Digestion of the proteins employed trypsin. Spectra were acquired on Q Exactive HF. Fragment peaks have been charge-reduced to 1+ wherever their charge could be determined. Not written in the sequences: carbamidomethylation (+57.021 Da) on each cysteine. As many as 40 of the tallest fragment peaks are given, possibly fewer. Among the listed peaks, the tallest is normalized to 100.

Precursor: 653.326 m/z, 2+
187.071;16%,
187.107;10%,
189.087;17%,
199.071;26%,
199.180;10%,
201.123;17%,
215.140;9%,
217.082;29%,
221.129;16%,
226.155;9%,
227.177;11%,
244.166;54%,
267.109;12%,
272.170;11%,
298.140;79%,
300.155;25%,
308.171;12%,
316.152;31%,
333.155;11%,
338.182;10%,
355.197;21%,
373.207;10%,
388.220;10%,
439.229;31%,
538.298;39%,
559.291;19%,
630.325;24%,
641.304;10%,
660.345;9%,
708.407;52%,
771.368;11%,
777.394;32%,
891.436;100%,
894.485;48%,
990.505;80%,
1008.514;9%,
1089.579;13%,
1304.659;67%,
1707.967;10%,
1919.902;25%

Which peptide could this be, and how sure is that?
DTVVNFAWEPK, probability 0.99

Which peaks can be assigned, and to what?
| m/z | ion |
|---|---|
| 891.436 | y7 |
| 990.505 | y8 |
| 298.140 | b3-H2O |
| 244.166 | y2 |
| 777.394 | y6 |
| 316.152 | b3 |
| 217.082 | b2 |
| 199.071 | b2-H2O |
| 630.325 | y5 |
| 355.197 | y3-H2O |
| 559.291 | y4 |
| 189.087 | a2 |
| 201.123 | TV internal |
| 1089.579 | y9 |
| 333.155 | NFA internal |
| 373.207 | y3 |
| 226.155 | y2-H2O |

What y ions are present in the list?
y2, y3, y4, y5, y6, y7, y8 and y9.

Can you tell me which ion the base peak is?
At m/z 891.436: y7, corresponding to the last 7 residues (NFAWEPK), charge 1+.

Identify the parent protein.
Eukaryotic translation initiation factor 3 subunit B (PRT1, A0A2J8DTU9), residues 464 to 474.